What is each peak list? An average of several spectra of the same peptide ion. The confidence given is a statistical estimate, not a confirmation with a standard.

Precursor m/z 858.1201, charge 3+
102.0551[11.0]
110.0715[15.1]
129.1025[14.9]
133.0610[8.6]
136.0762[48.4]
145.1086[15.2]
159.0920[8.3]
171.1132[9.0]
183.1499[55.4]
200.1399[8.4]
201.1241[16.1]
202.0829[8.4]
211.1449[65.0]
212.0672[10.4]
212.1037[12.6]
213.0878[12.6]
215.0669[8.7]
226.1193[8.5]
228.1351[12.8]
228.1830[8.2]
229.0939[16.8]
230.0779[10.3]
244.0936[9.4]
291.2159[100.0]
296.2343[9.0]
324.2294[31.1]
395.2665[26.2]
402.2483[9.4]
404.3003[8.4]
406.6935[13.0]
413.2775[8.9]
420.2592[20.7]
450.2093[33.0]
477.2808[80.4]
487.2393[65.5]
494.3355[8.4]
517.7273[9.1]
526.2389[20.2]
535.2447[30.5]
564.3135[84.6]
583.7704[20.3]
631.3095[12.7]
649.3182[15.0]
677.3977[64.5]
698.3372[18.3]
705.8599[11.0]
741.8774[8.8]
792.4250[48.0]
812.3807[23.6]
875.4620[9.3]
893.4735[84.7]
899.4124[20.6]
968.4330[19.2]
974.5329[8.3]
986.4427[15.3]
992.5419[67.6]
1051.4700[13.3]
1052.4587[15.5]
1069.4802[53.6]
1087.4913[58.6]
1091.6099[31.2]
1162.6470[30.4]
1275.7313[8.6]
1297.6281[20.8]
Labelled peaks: 291.2159 -> y(1) +K(itraq4), 420.2592 -> y(2) +E, 477.2808 -> y(3) +G, 564.3135 -> y(4) +S, 677.3977 -> y(5) +L, 792.4250 -> y(6) +D, 893.4735 -> y(7) +T, 992.5419 -> y(8) +V, 1091.6099 -> y(9) +V, 1162.6470 -> y(10) +A, 1275.7313 -> y(11) +I, 487.2393 -> b(3) +(itraq4)-NNN, 698.3372 -> b(5) +PN, 812.3807 -> b(6) +N, 899.4124 -> b(7) +S, 986.4427 -> b(8) +S, 1087.4913 -> b(9) +T, 1297.6281 -> b(11) +PL, 402.2483 -> y(2)-H2O, 875.4620 -> y(7)-H2O, 974.5329 -> y(8)-H2O, 968.4330 -> b(8)-H2O, 1069.4802 -> b(9)-H2O, 171.1132 -> int(AV), 183.1499 -> int(PL-CO), 201.1241 -> int(VT), 202.0829 -> int(NS), 211.1449 -> int(PL), 212.1037 -> int(NP), 229.0939 -> int(NN), 324.2294 -> int(PLI), 395.2665 -> int(PLIA), 494.3355 -> int(PLIAV), 102.0551 -> imm E, 145.1086 -> cleaved tag
Plausible peptides:
1) (itraq4)-NNNPNNSSTPLIAVVTDLSGEK(itraq4) (firm)
Chemical formula: C103[13C]6H182N30[15N]2O39
Calculated mass: 2571.3384 Da
Explained intensity: 75%
Order taken from the database: N1-N3, P4-N5, P10-L11

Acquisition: The sample was obtained from Plasmodium falciparum. The data were collected using HCD fragmentation.